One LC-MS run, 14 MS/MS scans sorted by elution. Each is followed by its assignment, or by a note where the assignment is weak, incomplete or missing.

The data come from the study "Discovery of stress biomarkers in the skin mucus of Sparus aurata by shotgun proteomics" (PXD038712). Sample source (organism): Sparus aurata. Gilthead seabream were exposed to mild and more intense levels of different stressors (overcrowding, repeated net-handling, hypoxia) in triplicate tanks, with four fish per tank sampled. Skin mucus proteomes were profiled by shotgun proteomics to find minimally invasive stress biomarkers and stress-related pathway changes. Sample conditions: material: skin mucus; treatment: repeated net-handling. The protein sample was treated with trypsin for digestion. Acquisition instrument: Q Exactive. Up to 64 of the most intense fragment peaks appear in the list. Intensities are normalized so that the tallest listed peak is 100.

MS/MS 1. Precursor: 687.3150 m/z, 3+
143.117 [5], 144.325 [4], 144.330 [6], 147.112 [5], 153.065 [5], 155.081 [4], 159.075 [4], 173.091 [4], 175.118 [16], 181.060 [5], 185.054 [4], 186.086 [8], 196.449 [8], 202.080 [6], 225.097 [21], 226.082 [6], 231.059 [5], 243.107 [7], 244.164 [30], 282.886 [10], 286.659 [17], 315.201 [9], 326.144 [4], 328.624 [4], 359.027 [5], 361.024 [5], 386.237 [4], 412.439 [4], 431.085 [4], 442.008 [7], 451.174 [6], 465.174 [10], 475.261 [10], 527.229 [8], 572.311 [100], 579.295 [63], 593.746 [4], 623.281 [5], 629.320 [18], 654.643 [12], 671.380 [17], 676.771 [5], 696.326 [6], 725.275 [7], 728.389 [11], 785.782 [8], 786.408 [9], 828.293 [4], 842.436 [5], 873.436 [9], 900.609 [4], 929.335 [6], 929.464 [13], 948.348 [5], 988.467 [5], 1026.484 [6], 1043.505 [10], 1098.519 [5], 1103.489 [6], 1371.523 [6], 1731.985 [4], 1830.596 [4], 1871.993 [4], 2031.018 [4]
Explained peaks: y1 +R (175.118); y4 +TAQ (475.261); y5 +P (572.311); y5^2+ (286.659); y6 +V (671.380); y7 +D (786.408); y8 +S (873.436); y9 +D (988.467); y10 +D (1103.489); b2 +QN (243.107); b10^2+ (593.746); b2-H2O (225.097); b2-NH3 (226.082); b6-NH3 (696.326); b9-H2O^2+ (527.229); b12-NH3 (1371.523)
Candidates:
1. QNVKQDNEDDSDVPTAQR as its M+1 isotope (confident, 98%)
Mods: none; Bond coverage: 9 of 17; Protein match: C-Jun-amino-terminal kinase-interacting protein 4 (SPAG9, A0A671VZD7)

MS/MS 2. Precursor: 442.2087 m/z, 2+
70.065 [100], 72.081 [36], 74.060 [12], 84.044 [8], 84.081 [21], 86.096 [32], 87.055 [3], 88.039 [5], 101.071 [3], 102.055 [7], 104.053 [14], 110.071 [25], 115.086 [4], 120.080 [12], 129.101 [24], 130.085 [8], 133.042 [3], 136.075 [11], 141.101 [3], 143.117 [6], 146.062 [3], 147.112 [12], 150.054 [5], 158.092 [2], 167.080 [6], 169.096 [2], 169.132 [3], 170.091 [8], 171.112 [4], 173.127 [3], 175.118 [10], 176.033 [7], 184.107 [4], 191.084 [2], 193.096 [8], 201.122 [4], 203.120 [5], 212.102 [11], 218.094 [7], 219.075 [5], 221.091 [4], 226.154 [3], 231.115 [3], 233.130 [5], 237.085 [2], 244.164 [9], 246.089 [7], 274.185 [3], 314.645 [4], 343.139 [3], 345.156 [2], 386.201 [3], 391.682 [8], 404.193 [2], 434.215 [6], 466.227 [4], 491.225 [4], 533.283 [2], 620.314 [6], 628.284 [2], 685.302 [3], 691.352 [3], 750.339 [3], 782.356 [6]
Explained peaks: y1 +K (147.112); y2 +P (244.164); y3 +C(cam) (404.193); y4 +S (491.225); y5 +H (628.284); y5^2+ (314.645); y6 +G (685.302); y7 +P (782.356); y7^2+ (391.682); y1-H2O (129.101); y1-NH3 (130.085); y2-H2O (226.154); a1 (74.060); a2 (171.112); imm. P (70.065); imm. K-NH3 (84.081); imm. H (110.071); imm. C(cam) (133.042)
Candidates:
1. TPGHSC(cam)PK (confident, 98%)
Mods: carbamidomethylation on C6; Precursor error: +1.2 ppm; Bond coverage: 7 of 7; Protein match: Fructose-bisphosphate aldolase B (aldob, P53447)

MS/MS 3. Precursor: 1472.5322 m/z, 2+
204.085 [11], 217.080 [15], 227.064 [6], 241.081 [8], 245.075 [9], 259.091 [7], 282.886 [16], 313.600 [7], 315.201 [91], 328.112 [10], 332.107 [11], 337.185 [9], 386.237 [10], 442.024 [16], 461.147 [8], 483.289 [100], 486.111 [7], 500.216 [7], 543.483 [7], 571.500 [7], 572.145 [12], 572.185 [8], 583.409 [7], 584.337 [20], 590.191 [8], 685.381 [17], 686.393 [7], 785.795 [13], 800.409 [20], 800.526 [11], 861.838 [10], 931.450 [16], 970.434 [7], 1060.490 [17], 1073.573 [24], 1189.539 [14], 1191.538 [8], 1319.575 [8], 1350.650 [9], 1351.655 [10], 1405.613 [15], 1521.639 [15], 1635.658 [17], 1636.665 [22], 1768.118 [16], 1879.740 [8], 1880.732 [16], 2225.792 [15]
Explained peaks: y3 +PAK (315.201); y4 +A (386.237); y5 +P (483.289); y6 +T (584.337); y7 +T (685.381); y8 +D (800.409); y9 +M (931.450); y10 +E (1060.490); y11 +E (1189.539); y13 +SE (1405.613); y15 +DD (1635.658); y17 +DE (1879.740); b2 +EE (259.091); b5 +SED (590.191); b2-H2O (241.081); b3-H2O (328.112); b5-H2O (572.185); ES internal (217.080); ED-H2O internal (227.064); ED internal (245.075); SED internal (332.107); PAPA internal (337.185); ESED internal (461.147); y15 isotope (1636.665); y17 isotope (1880.732)
Candidates:
1. EESEDEDDDDEDDSEEEMDTTPAPAK as its M+1 isotope (confident, 99%)
Mods: none; Bond coverage: 14 of 25; Protein match: Nucleolin (ncl, A0A671Z3U5)

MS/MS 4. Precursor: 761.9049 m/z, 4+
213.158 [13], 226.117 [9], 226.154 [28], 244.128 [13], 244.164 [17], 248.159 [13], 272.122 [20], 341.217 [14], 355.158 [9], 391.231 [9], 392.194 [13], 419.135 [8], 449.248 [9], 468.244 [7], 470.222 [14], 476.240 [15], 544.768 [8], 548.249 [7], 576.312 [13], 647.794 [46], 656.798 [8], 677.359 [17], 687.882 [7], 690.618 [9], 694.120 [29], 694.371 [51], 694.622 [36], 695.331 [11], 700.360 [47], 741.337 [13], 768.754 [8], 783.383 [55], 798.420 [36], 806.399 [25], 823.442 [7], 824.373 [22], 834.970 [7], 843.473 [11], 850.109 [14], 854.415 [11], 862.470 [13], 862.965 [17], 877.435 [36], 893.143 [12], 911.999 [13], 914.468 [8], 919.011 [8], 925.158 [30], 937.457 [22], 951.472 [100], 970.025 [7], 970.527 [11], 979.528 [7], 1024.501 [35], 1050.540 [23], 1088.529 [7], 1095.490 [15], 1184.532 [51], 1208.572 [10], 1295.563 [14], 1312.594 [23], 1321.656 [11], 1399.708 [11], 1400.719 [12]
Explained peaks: y2 +TK (248.159); y7 (783.383); y7^2+ (392.194); y8 +A (854.415); y9 +P (951.472); y9^2+ (476.240); y10 +H (1088.529); y10^2+ (544.768); y13 +PIT (1399.708); y13^2+ (700.360); y15^2+ +PV (798.420); y16^2+ +K (862.470); y17^2+ +I (919.011); y21^3+ (768.754); y23^3+ +DE (850.109); y25^3+ +PK (925.158); y25^4+ (694.120); b3 +DGV (272.122); b7 (741.337); b10 +PQE (1095.490); b10^2+ (548.249); b11 +I (1208.572); b12 +I (1321.656); b15^2+ +KPV (823.442); b16-H2O^2+ (862.965); b18-H2O^2+ (970.025); a3 (244.128); PQ internal (226.117); PK internal (226.154); EPQ internal (355.158); PITH internal (449.248); PQEI internal (468.244); PKDE internal (470.222); PKDEPQ internal (695.331); y25^4+ isotope (694.371); y25^4+ 2nd isotope (694.622); b18-H2O^2+ isotope (970.527); y13 isotope (1400.719)
Candidates:
1. DGVPKDEPQEIIKPVPITHPAPSSTYTK (probable, 90%)
Mods: none; Precursor error: +1.3 ppm; Bond coverage: 13 of 27; Protein match: PDZ and LIM domain 5b (PDLIM5, A0A671XU18)

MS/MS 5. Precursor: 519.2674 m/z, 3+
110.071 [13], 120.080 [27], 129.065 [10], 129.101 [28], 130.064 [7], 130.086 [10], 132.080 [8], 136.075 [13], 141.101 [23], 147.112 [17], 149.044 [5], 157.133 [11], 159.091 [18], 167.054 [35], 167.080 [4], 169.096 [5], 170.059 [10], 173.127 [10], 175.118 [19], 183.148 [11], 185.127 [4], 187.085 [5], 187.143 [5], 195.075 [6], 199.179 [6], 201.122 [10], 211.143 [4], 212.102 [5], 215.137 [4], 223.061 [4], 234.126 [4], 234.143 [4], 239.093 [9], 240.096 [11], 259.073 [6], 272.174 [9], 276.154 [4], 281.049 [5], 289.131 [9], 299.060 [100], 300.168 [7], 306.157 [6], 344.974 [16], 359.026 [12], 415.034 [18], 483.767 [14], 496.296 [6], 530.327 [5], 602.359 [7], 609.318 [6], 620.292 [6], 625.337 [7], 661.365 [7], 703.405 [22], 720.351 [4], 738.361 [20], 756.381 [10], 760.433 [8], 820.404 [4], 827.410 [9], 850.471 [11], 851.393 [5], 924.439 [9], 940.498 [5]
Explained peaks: y1 +R (175.118); y4 +ALH (496.296); y5 +E (625.337); y6 +M (756.381); y7 +A (827.410); y8 +L (940.498); y6-H2O (738.361); b2-H2O (240.096); imm. H (110.071)
Candidates:
1. EQEAGVLAMEALHR as its M+2 isotope (probable, 90%)
Mods: none; Bond coverage: 6 of 13; Protein match: B-TFIID TATA-box binding protein associated factor 1 (BTAF1, A0A671V446)

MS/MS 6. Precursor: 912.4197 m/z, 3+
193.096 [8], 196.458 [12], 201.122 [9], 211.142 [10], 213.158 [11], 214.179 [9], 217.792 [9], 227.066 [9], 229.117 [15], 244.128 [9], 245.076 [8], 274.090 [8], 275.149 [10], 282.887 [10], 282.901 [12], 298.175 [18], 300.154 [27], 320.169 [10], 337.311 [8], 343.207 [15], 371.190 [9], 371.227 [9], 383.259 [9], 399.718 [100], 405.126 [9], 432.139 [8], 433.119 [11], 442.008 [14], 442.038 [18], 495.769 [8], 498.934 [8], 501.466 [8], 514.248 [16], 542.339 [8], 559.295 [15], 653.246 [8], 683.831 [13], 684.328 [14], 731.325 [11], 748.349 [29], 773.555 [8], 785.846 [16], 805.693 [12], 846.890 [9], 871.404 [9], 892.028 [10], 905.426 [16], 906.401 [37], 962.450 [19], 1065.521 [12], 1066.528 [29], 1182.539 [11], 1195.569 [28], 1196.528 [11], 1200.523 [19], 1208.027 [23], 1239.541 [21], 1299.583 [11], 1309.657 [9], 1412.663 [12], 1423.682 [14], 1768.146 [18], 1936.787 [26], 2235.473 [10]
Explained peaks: y3 +PAR (343.207); y7^2+ (399.718); y13^2+ (683.831); y14^2+ +E (748.349); y23^2+ (1208.027); y23^3+ (805.693); b2 +RY (320.169); b11 (1239.541); b18 (1936.787); b22^2+ (1196.528); parent-NH3^3+ (906.401); y13^2+ isotope (684.328)
Candidates:
1. RYPPYFGGEGDENQGGPDQGNRPAR as its M+1 isotope (possible, 60%)

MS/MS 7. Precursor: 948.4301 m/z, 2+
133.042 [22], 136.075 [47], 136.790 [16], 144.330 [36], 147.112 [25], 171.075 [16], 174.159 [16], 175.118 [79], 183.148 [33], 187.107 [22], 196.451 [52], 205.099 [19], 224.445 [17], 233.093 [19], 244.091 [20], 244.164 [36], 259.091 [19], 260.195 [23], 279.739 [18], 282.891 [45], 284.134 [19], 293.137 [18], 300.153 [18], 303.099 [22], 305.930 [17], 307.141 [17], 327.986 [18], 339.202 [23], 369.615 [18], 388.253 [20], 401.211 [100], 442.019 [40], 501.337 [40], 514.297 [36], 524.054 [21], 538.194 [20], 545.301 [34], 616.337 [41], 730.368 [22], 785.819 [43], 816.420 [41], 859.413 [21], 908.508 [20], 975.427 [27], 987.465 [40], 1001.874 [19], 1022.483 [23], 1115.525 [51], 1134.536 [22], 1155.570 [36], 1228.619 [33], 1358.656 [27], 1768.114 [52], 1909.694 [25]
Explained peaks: y1 +R (175.118); y3 +PE (401.211); y4 +I (514.297); y6 +TD (730.368); y7 +E (859.413); y8 +Q (987.465); y9 +Q (1115.525); y10 +I (1228.619); b4 (538.194); a1 (133.042)
Candidates:
1. C(cam)TFEEIQQETDIPER as its M+1 isotope (confident, 99%)
Mods: carbamidomethylation on C1; Bond coverage: 9 of 14; Protein match: Cullin 3 (CUL3, A0A671Y0C1)

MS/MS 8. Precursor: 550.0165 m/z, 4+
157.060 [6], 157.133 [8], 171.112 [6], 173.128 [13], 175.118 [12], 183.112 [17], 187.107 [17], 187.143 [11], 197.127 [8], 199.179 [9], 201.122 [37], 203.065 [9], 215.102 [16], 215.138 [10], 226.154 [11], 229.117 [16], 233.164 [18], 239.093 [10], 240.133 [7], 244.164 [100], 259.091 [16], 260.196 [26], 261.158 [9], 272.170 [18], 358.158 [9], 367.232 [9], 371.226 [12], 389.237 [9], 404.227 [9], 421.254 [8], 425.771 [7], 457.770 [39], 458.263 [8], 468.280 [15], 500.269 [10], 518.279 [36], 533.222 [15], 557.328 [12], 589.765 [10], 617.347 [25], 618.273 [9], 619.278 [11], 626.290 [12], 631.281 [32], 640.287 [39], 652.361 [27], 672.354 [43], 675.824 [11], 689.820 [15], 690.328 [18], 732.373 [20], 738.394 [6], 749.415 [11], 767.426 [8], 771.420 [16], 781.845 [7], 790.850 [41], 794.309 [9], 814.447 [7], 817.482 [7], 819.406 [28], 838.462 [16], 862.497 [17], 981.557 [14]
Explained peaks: y2 +IK (260.196); y3 +E (389.237); y4 +E (518.279); y5 +V (617.347); y6 +D (732.373); y7 +S (819.406); b8 (794.309); b10^2+ +DR (533.222); b11^2+ +I (589.765); b12^2+ +T (640.287); b13^2+ +V (689.820); b15^2+ +SD (790.850); y3-H2O (371.226); y4-H2O (500.269); b12-H2O^2+ (631.281); b15-H2O^2+ (781.845); VEE internal (358.158); KGAF internal (404.227); b13^2+ isotope (690.328)
Candidates:
1. GKGAFCDDDRITVSDVEEIK (confident, 99%)
Mods: none; Precursor error: +0.0 ppm; Bond coverage: 10 of 19; Protein match: Inositol-1-monophosphatase (LOC115570187, A0A671WEN1)

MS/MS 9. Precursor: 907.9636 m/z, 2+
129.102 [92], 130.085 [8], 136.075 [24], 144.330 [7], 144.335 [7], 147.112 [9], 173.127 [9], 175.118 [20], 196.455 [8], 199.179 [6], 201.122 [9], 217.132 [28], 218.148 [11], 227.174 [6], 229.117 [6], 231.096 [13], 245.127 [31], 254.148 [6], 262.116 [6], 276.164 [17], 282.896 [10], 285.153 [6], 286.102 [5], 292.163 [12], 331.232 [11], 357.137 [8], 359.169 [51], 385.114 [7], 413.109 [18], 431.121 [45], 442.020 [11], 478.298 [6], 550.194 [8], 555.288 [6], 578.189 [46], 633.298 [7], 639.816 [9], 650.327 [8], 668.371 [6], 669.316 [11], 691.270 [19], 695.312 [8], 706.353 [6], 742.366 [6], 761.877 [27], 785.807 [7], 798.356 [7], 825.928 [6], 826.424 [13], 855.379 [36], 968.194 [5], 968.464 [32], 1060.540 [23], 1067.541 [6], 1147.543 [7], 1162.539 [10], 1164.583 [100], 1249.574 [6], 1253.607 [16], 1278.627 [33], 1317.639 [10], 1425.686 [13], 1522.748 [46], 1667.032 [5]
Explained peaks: y1 +R (175.118); y2 +T (276.164); y5 +TYE (669.316); y6 +E (798.356); y7 +G (855.379); y8 +L (968.464); y9 +V (1067.541); y10 +P (1164.583); y11 +N (1278.627); y11^2+ (639.816); y12 +F (1425.686); y13 +P (1522.748); y13^2+ (761.877); y14^2+ +K (825.928); b2 +YK (292.163); b5 +PFN (650.327); b5-NH3 (633.298); PFN internal (359.169); PFNPV internal (555.288); PFNPVL internal (668.371); imm. Y (136.075); y14^2+ isotope (826.424)
Candidates:
1. YKPFNPVLGETYETR as its M+1 isotope (confident, 99%)
Mods: none; Bond coverage: 12 of 14; Protein match: Oxysterol-binding protein (LOC115575913, A0A671TXE6)

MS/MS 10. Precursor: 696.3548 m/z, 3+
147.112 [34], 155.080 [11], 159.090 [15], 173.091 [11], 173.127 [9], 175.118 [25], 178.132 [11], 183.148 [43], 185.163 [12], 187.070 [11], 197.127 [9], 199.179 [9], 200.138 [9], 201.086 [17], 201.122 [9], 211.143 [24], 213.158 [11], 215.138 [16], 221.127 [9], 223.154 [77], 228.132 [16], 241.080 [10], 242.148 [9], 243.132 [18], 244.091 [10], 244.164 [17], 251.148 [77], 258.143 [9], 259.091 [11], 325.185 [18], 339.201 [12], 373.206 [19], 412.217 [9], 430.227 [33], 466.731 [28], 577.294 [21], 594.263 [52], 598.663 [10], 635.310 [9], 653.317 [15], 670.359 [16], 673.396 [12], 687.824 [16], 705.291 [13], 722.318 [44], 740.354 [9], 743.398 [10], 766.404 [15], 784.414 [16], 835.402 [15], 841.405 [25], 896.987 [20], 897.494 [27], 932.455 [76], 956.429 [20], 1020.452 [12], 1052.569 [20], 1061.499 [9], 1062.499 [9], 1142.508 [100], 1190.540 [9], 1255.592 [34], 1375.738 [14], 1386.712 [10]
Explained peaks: y1 +R (175.118); y5 (594.263); y6 +Q (722.318); y7 +L (835.402); y8 +P (932.455); y8^2+ (466.731); y9 +E (1061.499); y10 +E (1190.540); b2 +PL (211.143); b3 +N (325.185); b4 +S (412.217); b8 (784.414); b9 +L (897.494); y6-NH3 (705.291); b7-H2O (653.317); b8-H2O (766.404); a2 (183.148); PLQ internal (339.201); ASTL internal (373.206); y9 isotope (1062.499)
Candidates:
1. PLNSASTLLEEPLQGTTC(cam)R (confident, 99%)
Mods: carbamidomethylation on C18; Precursor error: +2.9 ppm; Bond coverage: 11 of 18; Protein match: Zinc finger CCCH-type containing 11A (zc3h11a, A0A671UBU3)

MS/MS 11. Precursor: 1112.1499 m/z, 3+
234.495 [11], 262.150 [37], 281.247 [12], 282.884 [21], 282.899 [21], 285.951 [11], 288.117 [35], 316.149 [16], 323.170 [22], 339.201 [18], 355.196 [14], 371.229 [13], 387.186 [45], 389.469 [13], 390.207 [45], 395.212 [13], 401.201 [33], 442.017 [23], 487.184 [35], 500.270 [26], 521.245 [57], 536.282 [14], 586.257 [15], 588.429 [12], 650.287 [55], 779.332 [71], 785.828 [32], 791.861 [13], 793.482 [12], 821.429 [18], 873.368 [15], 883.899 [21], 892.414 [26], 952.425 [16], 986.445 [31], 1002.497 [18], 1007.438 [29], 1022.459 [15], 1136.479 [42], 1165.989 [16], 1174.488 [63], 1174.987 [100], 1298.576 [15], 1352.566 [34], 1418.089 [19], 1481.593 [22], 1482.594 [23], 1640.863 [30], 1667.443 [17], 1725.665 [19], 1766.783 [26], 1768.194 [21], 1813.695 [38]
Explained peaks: y2 +SR (262.150); y3 +Q (390.207); y4 +M (521.245); y5 +E (650.287); y6 +E (779.332); y7 +I (892.414); y8 +D (1007.438); y9 +E (1136.479); y11 +SE (1352.566); y12 +E (1481.593); y14 +DE (1725.665); y22^2+ (1174.488); b3 +VTD (316.149); b4 +A (387.186); b5 +L (500.270); b9 (986.445); TDA internal (288.117); PPGA internal (323.170); TDAL internal (401.201); PEME internal (487.184); y22^2+ isotope (1174.987); y12 isotope (1482.594)
Candidates:
1. VTDALPEMEPPGAAAASDEESEEDIEEMQSR as its M+1 isotope (confident, 99%)
Mods: none; Bond coverage: 15 of 30; Protein match: Charged multivesicular body protein 3 (CHMP3, A0A671WB25)

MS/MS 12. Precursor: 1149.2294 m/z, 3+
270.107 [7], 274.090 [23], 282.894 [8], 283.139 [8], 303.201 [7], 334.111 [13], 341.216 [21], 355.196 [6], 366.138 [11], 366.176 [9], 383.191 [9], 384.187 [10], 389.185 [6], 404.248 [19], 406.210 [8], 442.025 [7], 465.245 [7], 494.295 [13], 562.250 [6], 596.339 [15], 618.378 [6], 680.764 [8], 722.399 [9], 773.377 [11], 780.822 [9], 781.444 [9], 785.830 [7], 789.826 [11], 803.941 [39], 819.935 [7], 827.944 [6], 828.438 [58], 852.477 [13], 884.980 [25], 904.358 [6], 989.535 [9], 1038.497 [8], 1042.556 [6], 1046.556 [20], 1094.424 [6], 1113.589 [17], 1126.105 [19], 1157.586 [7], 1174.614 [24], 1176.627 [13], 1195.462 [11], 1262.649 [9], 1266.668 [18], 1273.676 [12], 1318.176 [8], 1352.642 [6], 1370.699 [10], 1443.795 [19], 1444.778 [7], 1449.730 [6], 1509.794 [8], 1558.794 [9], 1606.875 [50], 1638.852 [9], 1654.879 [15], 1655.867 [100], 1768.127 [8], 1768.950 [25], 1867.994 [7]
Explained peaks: y3 +GVK (303.201); y4 +T (404.248); y6 +TI (618.378); y7 +Y (781.444); y8 +A (852.477); y9 +H (989.535); y10 +G (1046.556); y11 +Q (1174.614); y12 +V (1273.676); y14 +GL (1443.795); y14^2+ (722.399); y16 +PN(deam) (1655.867); y16^2+ (828.438); y17 +L (1768.950); y17^2+ (884.980); y22^2+ (1126.105); y23^2+ +T (1176.627); y25^2+ +GD (1262.649); b4 (389.185); b11 (1094.424); b12 +T (1195.462); y11-NH3 (1157.586); y16-NH3 (1638.852); y26-NH3^2+ (1318.176); b9-H2O (904.358); PN(deam)G internal (270.107); PAN internal (283.139); LVQ internal (341.216); LPN(deam)G internal (383.191); TPAN internal (384.187); PANTVL internal (596.339)
Candidates:
1. SLMGC(cam)GTSQGDTPANTVLPN(deam)GLVQGHAYTITGVK (probable, 95%)
Mods: carbamidomethylation on C5 and deamidation on N20; Precursor error: +0.3 ppm; Bond coverage: 16 of 33; Protein match: Calpain-1 catalytic subunit-like (LOC115565931, A0A671WT99)

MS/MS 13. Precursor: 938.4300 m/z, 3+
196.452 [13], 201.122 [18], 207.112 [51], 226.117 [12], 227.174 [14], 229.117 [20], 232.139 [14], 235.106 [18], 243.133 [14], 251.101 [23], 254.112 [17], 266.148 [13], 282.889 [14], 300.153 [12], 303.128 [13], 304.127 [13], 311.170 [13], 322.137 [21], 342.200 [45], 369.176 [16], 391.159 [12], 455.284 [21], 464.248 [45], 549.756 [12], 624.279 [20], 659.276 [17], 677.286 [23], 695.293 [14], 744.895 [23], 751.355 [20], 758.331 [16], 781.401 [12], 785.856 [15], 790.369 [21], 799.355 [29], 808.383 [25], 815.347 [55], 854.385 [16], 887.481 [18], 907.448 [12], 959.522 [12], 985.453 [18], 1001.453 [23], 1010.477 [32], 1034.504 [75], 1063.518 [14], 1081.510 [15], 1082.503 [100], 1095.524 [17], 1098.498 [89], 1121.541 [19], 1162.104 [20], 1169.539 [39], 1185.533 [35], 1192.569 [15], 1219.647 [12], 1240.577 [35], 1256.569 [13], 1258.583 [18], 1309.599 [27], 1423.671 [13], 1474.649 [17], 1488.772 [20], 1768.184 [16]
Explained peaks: y6 (758.331); y7 +G (815.347); y9 +SV (1001.453); y10 +P (1098.498); y10^2+ (549.756); y11 +S (1185.533); y12 +A (1256.569); y14 +SM (1474.649); b2 +SF (235.106); b3 +S (322.137); b7 (695.293); b8 +I (808.383); b9 +V (907.448); y7-CH4SO (751.355); y10-CH4SO (1034.504); y11-CH4SO (1121.541); y12-CH4SO (1192.569); b3-H2O (304.127); b4-H2O (391.159); b7-H2O (677.286); b8-H2O (790.369); a2 (207.112); SSQ internal (303.128)
Candidates:
1. SFSSQSAIVGSRMSMASPSVGSMFM(ox)AR as its M+1 isotope (possible, 55%)
2. SFSSQSAIVGSRMSMASPSVGSM(ox)FMAR as its M+1 isotope (unlikely, 35%)
These differ only in where the modification sits.
Protein match: Keratin 5 (LOC115584555, A0A671UA90)

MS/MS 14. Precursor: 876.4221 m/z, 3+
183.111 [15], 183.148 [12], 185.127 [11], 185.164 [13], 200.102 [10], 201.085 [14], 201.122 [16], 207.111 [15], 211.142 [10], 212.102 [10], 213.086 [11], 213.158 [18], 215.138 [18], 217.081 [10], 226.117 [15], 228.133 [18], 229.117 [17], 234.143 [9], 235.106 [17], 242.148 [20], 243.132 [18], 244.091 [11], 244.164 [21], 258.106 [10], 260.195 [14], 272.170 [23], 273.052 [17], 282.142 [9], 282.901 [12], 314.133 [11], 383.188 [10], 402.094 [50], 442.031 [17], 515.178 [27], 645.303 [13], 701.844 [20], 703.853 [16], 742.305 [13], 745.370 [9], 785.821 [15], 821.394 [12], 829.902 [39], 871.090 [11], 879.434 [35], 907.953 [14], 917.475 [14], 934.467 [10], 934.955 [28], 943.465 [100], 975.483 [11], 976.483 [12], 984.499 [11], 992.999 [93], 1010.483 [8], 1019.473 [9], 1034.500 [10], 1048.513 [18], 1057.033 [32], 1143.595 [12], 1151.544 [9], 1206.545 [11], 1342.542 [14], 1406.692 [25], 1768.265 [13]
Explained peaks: y7 (917.475); y10^2+ +QED (645.303); y11^2+ +L (701.844); y13^2+ +QQ (829.902); y14^2+ +V (879.434); y15^2+ +Q (943.465); y16^2+ +V (992.999); y17^2+ +Q (1057.033); b2 +C(pyrocam)E (273.052); b3 +E (402.094); b4 +L (515.178); b6 +QV (742.305); y13-NH3^2+ (821.394); y15-H2O^2+ (934.467); y15-NH3^2+ (934.955); y17-NH3^2+ (1048.513); EL-CO internal (215.138); QV internal (228.133); LQ internal (242.148); EL internal (243.132); QE internal (258.106)
Candidates:
1. C(pyrocam)EELQVQVQQLQEDREELQSR (likely, 75%)